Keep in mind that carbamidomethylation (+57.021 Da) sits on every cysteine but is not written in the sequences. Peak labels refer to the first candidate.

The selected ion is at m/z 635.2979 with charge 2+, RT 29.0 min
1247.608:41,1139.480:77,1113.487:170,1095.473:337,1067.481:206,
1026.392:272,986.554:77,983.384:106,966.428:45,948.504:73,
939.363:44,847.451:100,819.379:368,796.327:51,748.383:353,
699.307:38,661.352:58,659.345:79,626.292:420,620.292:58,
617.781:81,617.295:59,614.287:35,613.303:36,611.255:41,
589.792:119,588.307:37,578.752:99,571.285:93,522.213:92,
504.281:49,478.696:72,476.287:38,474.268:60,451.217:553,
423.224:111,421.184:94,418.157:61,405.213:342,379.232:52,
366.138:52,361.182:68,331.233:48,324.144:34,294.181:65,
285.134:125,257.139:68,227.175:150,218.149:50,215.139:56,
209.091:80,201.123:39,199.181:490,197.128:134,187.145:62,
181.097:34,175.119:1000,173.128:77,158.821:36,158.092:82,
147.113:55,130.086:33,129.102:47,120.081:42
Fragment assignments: 175.119 -> y1 +R | 361.182 -> y3 +GE | 474.268 -> y4 +I | 588.307 -> y5 +N | 659.345 -> y6 +A | 819.379 -> y7 +C | 478.696 -> y8^2 +D(na) | 522.213 -> y9^2 +S | 578.752 -> y10^2 +L | 227.175 -> b2 +LL | 451.217 -> b4 +SD(na) | 796.327 -> b7 +CAN | 966.428 -> b9 +IG | 1095.473 -> b10 +E | 158.092 -> y1-NH3 | 571.285 -> y5-NH3 | 939.363 -> y8-NH3 | 1026.392 -> y9-NH3 | 1139.480 -> y10-NH3 | 199.181 -> a2 | 423.224 -> a4 | 1067.481 -> a10 | 626.292 -> precursor-H2O^2 | 173.128 -> LS-CO internal | 201.123 -> LS internal
Top hit: LLSDCANIGER with a sodium ion in place of a proton (+21.982 Da); the site is not settled (0.90)
Source protein: Beta-crystallin A2 (CRYBA2, P26444)
Residues: 29-39
Species: Bos taurus

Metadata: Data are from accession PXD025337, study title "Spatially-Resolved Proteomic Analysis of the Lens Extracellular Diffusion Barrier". Biological source: Bos taurus. Sample details: material: lens cortex (laser capture microdissected). The digesting enzyme was trypsin. The fragmentation method was HCD, and the measurements were made on Q Exactive Plus.